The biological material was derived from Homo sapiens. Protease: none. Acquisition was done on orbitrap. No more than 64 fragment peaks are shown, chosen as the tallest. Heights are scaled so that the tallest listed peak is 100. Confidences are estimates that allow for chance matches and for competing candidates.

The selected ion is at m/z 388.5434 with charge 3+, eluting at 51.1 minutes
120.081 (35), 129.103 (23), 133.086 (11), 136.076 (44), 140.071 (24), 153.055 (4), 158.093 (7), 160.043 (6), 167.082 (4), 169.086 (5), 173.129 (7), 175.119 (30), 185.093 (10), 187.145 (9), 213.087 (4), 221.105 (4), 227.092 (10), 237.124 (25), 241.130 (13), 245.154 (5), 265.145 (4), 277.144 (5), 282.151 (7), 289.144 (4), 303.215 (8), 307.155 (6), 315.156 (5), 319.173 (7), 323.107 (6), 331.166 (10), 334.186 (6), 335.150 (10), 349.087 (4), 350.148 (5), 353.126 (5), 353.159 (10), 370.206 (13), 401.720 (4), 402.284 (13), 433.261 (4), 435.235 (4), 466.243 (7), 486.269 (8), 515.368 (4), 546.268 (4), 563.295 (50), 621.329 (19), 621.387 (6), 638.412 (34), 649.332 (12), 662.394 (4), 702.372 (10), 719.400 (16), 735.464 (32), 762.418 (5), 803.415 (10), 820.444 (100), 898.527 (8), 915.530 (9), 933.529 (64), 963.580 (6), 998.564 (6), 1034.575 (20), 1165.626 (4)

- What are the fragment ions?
  175.119,y1
319.173,y3
466.243,y4
563.295,y5
282.151,y5^2
719.400,y6
820.444,y7
933.529,y8
1034.575,y9
158.093,y1-NH3
546.268,y5-NH3
702.372,y6-NH3
803.415,y7-NH3
401.720,y7-H2O^2
213.087,b2-H2O
120.081,Imm-F

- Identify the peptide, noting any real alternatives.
  ETLTRPFSGR
ID confidence: 99%
Alternatives: none close

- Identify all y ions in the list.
  y1, y3, y4, y5, y6, y7, y8 and y9.

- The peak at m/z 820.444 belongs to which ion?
  m/z 820.444 corresponds to y7, i.e. the last 7 residues (TRPFSGR), charge 1+.

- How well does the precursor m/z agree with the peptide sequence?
  Theoretical m/z = 388.5438, thus error = -0.9 ppm.